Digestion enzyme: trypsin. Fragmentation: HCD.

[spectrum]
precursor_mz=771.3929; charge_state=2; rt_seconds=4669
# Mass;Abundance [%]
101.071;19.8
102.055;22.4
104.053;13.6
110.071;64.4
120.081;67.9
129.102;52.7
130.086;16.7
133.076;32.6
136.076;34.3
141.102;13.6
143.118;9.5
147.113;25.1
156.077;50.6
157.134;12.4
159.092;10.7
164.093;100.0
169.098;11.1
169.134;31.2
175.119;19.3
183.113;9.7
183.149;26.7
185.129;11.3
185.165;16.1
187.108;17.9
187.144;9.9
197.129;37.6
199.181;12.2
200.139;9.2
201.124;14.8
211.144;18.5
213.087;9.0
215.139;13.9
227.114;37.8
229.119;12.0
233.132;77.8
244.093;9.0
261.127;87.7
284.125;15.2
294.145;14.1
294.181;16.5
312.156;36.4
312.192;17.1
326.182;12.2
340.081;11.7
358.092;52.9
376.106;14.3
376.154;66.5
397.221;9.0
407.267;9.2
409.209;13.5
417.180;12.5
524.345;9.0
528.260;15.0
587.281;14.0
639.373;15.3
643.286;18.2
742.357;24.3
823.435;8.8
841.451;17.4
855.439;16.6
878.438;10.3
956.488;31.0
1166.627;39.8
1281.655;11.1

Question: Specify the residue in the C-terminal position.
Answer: Histidine, written H.

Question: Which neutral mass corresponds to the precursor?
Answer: In daltons, 1540.771, from (m/z − 1.00728) × 2.

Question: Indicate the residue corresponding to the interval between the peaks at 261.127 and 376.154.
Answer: Gap: 115.027 | Match: aspartate (D) | Residue mass: 115.027

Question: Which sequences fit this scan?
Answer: M(+15.99)LDPLTIVDMAVAH (99%)

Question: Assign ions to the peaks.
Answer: y1 = 156.077; y2 = 227.114; y3 = 326.182; y4 = 397.221; y5 = 528.260; y6 = 643.286; y7 = 742.357; y8 = 855.439; y9 = 956.488; y11 = 1166.627; y12 = 1281.655; b2 = 261.127; b3 = 376.154; b2-CH4SO = 197.129; b3-CH4SO = 312.156; b4-CH4SO = 409.209; a2 = 233.132; PLT-H2O internal = 294.181; PLT internal = 312.192; VDMA internal = 417.180; PLTIV internal = 524.345; PLTIVD internal = 639.373; M immonium = 104.053; H immonium = 110.071